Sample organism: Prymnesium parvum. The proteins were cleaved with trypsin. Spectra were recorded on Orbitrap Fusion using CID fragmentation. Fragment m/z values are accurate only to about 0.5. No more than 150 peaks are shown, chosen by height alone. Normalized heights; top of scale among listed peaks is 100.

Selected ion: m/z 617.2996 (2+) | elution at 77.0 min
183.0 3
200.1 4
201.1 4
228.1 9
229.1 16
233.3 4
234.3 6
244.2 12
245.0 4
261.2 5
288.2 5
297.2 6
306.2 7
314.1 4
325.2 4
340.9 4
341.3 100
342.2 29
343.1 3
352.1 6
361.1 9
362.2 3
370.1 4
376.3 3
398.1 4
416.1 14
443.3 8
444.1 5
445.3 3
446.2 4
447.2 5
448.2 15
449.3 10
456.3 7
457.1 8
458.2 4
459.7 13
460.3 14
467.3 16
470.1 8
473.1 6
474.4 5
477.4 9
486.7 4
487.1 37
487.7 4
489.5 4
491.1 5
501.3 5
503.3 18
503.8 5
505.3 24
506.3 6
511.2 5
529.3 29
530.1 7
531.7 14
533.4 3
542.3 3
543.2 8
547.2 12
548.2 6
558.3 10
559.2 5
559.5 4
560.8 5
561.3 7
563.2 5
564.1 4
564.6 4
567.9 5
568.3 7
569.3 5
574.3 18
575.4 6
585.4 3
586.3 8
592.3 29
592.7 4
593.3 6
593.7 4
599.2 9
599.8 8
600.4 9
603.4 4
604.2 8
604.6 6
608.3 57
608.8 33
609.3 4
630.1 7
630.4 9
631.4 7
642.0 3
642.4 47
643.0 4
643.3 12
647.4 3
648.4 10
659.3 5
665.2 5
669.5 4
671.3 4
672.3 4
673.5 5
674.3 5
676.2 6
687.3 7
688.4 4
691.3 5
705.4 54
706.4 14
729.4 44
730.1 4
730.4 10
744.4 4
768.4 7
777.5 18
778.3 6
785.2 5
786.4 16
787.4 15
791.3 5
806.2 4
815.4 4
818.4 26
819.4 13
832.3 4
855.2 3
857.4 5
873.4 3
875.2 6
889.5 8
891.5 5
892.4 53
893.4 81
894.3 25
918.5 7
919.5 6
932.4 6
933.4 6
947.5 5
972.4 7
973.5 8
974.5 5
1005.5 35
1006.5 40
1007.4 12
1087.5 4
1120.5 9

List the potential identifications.
1. IDLDFSSDPPK: almost certain, 99%

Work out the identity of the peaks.
244.2 (y2), 341.3 (y3), 456.3 (y4), 543.2 (y5), 630.4 (y6), 777.5 (y7), 892.4 (y8), 1005.5 (y9), 503.3 (y9^2+), 1120.5 (y10), 229.1 (b2), 342.2 (b3), 457.1 (b4), 604.2 (b5), 691.3 (b6), 893.4 (b8), 1087.5 (b10), 586.3 (b5-H2O), 972.4 (b9-H2O), 608.3 (prec-H2O^2+), 458.2 (b4 isotope), 894.3 (b8 isotope)

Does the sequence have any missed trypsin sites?
No missed sites.

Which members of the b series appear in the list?
b2, b3, b4, b5, b6, b8 and b10.